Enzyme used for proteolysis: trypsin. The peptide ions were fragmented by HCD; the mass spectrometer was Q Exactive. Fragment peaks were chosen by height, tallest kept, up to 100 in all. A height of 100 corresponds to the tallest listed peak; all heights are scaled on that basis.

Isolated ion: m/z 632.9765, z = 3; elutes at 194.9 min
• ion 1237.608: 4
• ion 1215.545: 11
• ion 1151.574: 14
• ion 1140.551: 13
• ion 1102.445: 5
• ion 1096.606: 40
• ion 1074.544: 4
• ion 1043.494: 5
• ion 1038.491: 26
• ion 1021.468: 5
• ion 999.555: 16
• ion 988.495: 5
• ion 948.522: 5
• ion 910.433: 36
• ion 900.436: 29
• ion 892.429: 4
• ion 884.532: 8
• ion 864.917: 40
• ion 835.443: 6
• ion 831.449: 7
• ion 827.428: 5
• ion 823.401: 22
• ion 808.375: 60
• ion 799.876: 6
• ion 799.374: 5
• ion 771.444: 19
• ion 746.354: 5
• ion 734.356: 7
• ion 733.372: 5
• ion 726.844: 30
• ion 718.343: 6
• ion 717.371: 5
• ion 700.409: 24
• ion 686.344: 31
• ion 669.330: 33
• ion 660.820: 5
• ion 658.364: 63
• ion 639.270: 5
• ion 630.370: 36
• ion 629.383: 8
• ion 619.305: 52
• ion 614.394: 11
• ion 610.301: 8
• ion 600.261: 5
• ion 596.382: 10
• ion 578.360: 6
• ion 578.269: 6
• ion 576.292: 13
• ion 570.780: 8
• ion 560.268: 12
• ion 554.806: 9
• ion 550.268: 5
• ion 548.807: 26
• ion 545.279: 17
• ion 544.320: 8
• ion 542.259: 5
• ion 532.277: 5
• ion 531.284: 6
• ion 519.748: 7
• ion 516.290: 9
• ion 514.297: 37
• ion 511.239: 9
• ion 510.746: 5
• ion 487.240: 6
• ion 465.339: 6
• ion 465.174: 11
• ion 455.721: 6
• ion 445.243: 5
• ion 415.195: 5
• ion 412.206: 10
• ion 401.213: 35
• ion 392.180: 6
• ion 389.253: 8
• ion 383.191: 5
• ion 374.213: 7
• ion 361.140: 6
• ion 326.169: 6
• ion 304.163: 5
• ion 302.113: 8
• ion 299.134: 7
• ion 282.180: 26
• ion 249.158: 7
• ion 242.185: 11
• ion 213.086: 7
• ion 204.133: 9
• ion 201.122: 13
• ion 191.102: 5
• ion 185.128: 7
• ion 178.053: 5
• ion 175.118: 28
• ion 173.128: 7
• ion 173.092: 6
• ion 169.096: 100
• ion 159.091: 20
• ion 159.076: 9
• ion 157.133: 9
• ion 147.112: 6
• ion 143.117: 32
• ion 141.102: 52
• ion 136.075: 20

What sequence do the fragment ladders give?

The precursor at m/z 632.9765, charge 3+, has a neutral mass of 1895.908 Da.

Beginning at water plus a proton (19.018), read the y ions from the C-terminus:
y1 175.118: +156.100 = R
y2 304.163: +129.045 = E
y3 401.213: +97.050 = P
y4 514.297: +113.084 = L/I
y6 686.344: +172.047 = a mass that would fit D + G
y7 823.401: +137.057 = H
y8 910.433: +87.032 = S
y9 1038.491: +128.058 = Q
y10 1151.574: +113.083 = L/I
Whole peptide (MH+) minus the last y ion: 745.34 = an unassigned stretch

b series read N-terminus first; origin at a proton (1.007):
b2 169.096: +168.089 = a mass that would fit A + P
b3 282.180: +113.084 = L/I
b4 445.243: +163.063 = Y
b5 560.268: +115.025 = D
b6 746.354: +186.086 = W

These steps get as far as <gap 168.089>LYDWLQSH<gap 172.047>LPER, leaving the gaps open. Read L as L or I.

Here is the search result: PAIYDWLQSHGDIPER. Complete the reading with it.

Gap 168.089 -> PA (168.090)
Gap 172.047 -> GD (172.048)
Calculated mass 1895.917 Da; observed 1895.908 Da.

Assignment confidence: 0.99
Marked peaks: y1 = 175.118 | y2 = 304.163 | y3 = 401.213 | y4 = 514.297 | y6 = 686.344 | y7 = 823.401 | y7 2+ = 412.206 | y8 = 910.433 | y8 2+ = 455.721 | y9 = 1038.491 | y9 2+ = 519.748 | y10 = 1151.574 | y10 2+ = 576.292 | y11 2+ = 669.330 | y12 2+ = 726.844 | y13 2+ = 808.375 | y14 2+ = 864.917 | y15 2+ = 900.436 | b2 = 169.096 | b3 = 282.180 | b4 = 445.243 | b5 = 560.268 | b6 = 746.354 | y8-H2O = 892.429 | y9-NH3 = 1021.468 | y9-H2O 2+ = 510.746 | y9-NH3 2+ = 511.239 | y11-NH3 2+ = 660.820 | y13-H2O 2+ = 799.374 | b5-H2O = 542.259 | a2 = 141.102 | a5 = 532.277 | int AI-CO = 157.133 | int AI = 185.128 | int DW = 302.113 | int DIP = 326.169 | int GDIP = 383.191 | int IYD = 392.180 | int DWL = 415.195 | int YDW = 465.174 | Imm-Y = 136.075 | Imm-W = 159.091 | y13-H2O 2+ iso1 = 799.876